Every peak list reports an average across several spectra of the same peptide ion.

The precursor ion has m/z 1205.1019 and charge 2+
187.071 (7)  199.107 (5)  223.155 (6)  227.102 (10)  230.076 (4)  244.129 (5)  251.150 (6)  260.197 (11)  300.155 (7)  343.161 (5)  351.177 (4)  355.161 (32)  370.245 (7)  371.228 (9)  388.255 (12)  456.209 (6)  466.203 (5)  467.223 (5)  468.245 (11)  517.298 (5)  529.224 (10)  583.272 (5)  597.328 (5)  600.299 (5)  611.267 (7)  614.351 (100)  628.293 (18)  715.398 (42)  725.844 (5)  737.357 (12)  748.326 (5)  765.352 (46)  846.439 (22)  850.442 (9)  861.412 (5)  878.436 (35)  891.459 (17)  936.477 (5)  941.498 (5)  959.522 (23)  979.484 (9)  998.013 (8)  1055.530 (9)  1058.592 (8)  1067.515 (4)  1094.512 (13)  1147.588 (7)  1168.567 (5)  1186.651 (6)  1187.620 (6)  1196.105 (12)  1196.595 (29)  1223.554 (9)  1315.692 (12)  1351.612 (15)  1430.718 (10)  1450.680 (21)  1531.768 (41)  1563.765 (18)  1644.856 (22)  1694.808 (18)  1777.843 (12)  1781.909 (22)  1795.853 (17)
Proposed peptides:
1) DALN(+0.98)NVHITDEQVLMTPEQLK, probable, 90%
2) DALNN(+0.98)VHITDEQVLMTPEQLK, unlikely, 10%
Modifications: deamidation on N4; Monoisotopic mass: 2408.1893 Da; Explained intensity: 96%; Cleavages seen: 19 of 20; Protein match: Phospho-2-dehydro-3-deoxyheptonate aldolase, Tyr-sensitive (aroF, P00888); Position in protein: 4-24; Protein's organism: Escherichia coli; Order not shown by the fragments: L20-K21
Interpreted peaks for the first candidate: 187.071 -> b(2), 199.107 -> int. TP, 223.155 -> int. HI-CO, 227.102 -> int. PE, 230.076 -> int. N(+0.98)N, 251.150 -> int. HI, 260.197 -> y(2), 300.155 -> b(3), 343.161 -> int. LN(+0.98)N, 351.177 -> int. NVH, 355.161 -> int. PEQ, 370.245 -> y(3)-H2O, 371.228 -> y(3)-NH3, 388.255 -> y(3), 456.209 -> int. TPEQ, 466.203 -> int. N(+0.98)NVH, 467.223 -> int. HITD, 468.245 -> int. PEQL, 517.298 -> y(4), 529.224 -> b(5), 597.328 -> y(5)-NH3, 600.299 -> a(6), 611.267 -> b(6)-NH3, 614.351 -> y(5), 628.293 -> b(6), 715.398 -> y(6), 725.844 -> b(13)^2+, 737.357 -> a(7), 748.326 -> b(7)-NH3, 765.352 -> b(7), 846.439 -> y(7), 850.442 -> a(8), 861.412 -> b(8)-NH3, 878.436 -> b(8), 891.459 -> y(15)^2+, 959.522 -> y(8), 979.484 -> b(9), 998.013 -> y(17)^2+, 1055.530 -> y(18)^2+, 1058.592 -> y(9), 1094.512 -> b(10), 1147.588 -> y(20)^2+, 1186.651 -> y(10), 1196.105 -> parent-H2O^2+, 1196.595 -> parent-NH3^2+, 1223.554 -> b(11), 1315.692 -> y(11), 1351.612 -> b(12), 1430.718 -> y(12), 1450.680 -> b(13), 1531.768 -> y(13), 1563.765 -> b(14), 1644.856 -> y(14), 1694.808 -> b(15), 1777.843 -> b(16)-H2O, 1781.909 -> y(15), 1795.853 -> b(16)

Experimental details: Sample: Escherichia coli. Peptide fragmentation: HCD.